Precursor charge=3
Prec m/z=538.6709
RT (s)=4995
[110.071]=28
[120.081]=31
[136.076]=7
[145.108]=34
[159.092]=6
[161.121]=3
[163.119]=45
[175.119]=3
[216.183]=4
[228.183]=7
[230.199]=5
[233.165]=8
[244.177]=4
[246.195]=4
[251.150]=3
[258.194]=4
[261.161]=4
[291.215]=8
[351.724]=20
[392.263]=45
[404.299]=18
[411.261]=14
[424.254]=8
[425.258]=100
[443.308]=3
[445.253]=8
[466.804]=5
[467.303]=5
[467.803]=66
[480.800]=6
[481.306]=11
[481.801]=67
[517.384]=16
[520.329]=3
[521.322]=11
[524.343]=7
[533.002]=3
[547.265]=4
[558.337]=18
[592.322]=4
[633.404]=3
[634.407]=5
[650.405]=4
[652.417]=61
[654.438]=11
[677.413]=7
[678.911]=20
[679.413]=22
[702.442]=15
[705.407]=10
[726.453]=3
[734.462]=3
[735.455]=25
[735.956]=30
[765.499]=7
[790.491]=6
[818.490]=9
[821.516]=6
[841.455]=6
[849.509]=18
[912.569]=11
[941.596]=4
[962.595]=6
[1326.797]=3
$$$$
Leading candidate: (itraq4)-IGK(itraq4)DFILFTK(itraq4) (99%)
Modified residues: an iTRAQ 4-plex tag on the N-terminus, an iTRAQ 4-plex tag on K3 and an iTRAQ 4-plex tag on K10
Monoisotopic mass: 1612.9918 Da
Precursor error: -0.6 ppm
Share of listed intensity explained: 56%
Bond coverage: 7 of 9
Observed mass: 1612.991 Da
Order not shown by the fragments: K3-D4, L7-F8
Peak labels:
imm. F	120.081
intact tag	145.108
a1	230.199
internal-FI-28	233.165
b1	258.194
internal-FI	261.161
y1	291.215
b4(2+)	351.724
y2	392.263
b5(2+)	425.258
internal-GK(itraq4)D	445.253
b6(2+)	481.801
y3-18	521.322
precursor-17(3+)	533.002
internal-GK(itraq4)DF	592.322
y4-18	634.407
y8(2+)	650.405
y4	652.417
y9(2+)	678.911
y9(2+) M+1	679.413
b4	702.442
y5	765.499
a5	821.516
b5	849.509
y6	912.569
b6	962.595

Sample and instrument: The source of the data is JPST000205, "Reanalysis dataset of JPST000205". The sample was taken from Homo sapiens. Sample conditions: strain: HCT116; material: cells; health: colorectal cancer; itraq mix: metastatic clone (116, 117) vs non-metastatic parent clone (114, 115). Protein cleavage by trypsin. For these measurements the instrument was LTQ Orbitrap Velos.